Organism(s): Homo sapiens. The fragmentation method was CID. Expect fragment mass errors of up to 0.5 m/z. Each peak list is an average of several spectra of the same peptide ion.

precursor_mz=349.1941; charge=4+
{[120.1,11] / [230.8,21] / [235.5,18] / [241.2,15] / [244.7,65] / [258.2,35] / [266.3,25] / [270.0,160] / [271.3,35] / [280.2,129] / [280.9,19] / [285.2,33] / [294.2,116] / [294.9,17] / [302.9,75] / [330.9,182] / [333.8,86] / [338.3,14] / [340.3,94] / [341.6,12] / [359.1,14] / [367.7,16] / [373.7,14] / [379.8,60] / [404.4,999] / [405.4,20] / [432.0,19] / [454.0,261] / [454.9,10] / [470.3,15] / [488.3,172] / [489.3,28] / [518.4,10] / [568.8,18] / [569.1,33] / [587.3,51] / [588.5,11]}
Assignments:
244.7,b4^2
258.2,b2
266.3,y4^2
270.0,y6^3
285.2,b5-18^2
294.2,b5^2
330.9,y5^2
379.8,y9^3
404.4,y6^2
454.0,y7^2
488.3,b4
489.3,b4 13C
569.1,y9^2
587.3,b5
Hits:
* TRTEVFEISRR (confidence 0.99)
Mods: none | Monoisotopic mass: 1392.7474 Da | Explained intensity: 76% | Protein match: Platelet-derived growth factor subunit B (PDGFB, P01127) | Protein positions: 99-109 | Organism: Homo sapiens